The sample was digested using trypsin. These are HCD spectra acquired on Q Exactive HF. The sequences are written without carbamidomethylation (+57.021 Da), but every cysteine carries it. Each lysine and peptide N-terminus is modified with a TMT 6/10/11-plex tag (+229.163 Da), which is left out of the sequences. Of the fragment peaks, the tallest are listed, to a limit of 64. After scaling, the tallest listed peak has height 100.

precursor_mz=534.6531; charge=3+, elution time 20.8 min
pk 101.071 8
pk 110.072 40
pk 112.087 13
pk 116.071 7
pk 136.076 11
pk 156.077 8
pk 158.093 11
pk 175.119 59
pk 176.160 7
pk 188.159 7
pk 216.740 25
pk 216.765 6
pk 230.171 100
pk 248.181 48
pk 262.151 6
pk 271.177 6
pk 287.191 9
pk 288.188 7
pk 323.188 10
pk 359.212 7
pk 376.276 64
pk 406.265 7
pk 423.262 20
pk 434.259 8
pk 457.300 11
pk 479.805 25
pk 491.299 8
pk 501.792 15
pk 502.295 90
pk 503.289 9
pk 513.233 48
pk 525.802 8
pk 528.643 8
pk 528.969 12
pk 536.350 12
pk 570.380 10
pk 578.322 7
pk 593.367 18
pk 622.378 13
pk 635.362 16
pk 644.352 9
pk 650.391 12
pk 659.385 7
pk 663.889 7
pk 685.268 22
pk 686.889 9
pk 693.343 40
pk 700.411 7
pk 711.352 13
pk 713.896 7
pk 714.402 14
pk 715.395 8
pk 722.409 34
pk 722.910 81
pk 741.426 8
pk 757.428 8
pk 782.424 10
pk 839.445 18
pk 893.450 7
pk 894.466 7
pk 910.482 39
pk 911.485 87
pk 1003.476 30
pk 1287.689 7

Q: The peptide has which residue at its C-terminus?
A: Arginine, symbol R.

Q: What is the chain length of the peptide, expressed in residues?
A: Residues: 9.

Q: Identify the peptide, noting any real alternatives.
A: EKELLNNQR, firm

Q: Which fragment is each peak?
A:
- 101.071: imm Q
- 112.087: imm R-NH3
- 158.093: y1-NH3
- 175.119: y1
- 230.171: cleaved tag
- 359.212: b1
- 423.262: b3(2+)
- 479.805: b4(2+)
- 528.643: parent-H2O(3+)
- 528.969: parent-NH3(3+)
- 536.350: b5(2+)
- 593.367: b6(2+)
- 622.378: y8(2+)
- 644.352: y5
- 650.391: b7(2+)
- 757.428: y6

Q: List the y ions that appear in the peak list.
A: y1, y5, y6 and y8.

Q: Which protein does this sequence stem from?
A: SH3 and PX domain-containing protein 2B (Sh3pxd2b, M0RCP2), residues 341 to 349.

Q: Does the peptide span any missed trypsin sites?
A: Yes, 1: after K2.

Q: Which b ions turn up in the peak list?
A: b1, b3, b4, b5, b6 and b7.